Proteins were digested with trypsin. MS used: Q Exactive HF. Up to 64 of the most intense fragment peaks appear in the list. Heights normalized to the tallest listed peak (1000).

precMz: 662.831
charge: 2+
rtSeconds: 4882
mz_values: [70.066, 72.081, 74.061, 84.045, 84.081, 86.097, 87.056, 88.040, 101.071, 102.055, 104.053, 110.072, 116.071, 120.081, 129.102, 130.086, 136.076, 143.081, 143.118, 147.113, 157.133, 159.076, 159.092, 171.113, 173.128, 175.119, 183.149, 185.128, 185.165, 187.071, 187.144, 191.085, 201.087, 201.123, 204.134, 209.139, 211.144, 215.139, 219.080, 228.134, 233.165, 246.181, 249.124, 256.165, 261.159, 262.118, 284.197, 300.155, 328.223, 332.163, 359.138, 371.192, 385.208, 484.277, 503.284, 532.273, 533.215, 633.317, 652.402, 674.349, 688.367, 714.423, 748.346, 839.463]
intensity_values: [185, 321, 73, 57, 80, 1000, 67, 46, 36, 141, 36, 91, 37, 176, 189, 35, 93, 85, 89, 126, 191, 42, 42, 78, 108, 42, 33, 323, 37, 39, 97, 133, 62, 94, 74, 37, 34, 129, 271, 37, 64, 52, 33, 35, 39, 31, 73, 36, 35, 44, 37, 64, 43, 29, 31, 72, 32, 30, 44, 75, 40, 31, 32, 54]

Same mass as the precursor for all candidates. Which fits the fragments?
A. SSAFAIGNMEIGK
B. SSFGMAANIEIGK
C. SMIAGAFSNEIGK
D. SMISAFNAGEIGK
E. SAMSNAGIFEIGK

Answer D: SMISAFNAGEIGK.

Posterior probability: 0.99
Explained peaks: 84.045 (imm E-H2O), 84.081 (imm K-NH3), 86.097 (imm L/I), 87.056 (imm N), 102.055 (imm E), 104.053 (imm M), 120.081 (imm F), 129.102 (y1-H2O), 130.086 (y1-NH3), 147.113 (y1), 191.085 (a2), 204.134 (y2), 219.080 (b2), 300.155 (internal GEI), 332.163 (b3), 371.192 (internal AGEI), 503.284 (y5), 688.367 (y7)